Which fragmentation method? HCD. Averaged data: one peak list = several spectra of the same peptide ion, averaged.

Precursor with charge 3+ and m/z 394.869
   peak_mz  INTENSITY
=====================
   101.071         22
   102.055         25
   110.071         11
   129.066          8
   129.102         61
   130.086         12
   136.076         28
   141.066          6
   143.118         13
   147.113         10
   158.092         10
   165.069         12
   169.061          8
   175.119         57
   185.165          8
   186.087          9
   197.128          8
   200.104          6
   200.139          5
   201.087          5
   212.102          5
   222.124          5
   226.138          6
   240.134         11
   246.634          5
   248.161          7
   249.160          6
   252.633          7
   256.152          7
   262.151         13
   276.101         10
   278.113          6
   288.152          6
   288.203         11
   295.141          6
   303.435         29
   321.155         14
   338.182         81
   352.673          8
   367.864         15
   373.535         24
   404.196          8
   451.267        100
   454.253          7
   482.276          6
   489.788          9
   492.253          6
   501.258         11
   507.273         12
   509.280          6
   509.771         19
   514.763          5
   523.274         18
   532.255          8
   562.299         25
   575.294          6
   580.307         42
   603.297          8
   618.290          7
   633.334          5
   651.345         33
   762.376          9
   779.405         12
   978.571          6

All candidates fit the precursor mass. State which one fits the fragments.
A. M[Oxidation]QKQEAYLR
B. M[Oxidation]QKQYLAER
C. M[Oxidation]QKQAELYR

Option: C; peptide: M[Oxidation]QKQAELYR.

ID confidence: 0.99
Interpreted peaks: 451.27 (y3); 338.18 (y2); 175.12 (y1); 580.31 (y4); 651.35 (y5); 136.08 (Y immonium); 562.30 (y4-H2O); 102.06 (E immonium); 373.54 (precursor-CH4SO³⁺); 101.07 (Q immonium); 509.77 (y8-NH3²⁺); 321.16 (y2-NH3); 779.41 (y6); 276.10 (b2); 158.09 (y1-NH3); 762.38 (y6-NH3); 603.30 (b5); 532.26 (b4); 404.20 (b3); 454.25 (y7²⁺); 509.28 (y8-H2O²⁺); 200.10 (QA internal); 575.29 (a5); 226.14 (y3²⁺); 633.33 (y5-H2O); 212.10 (b2-CH4SO); 201.09 (AE internal)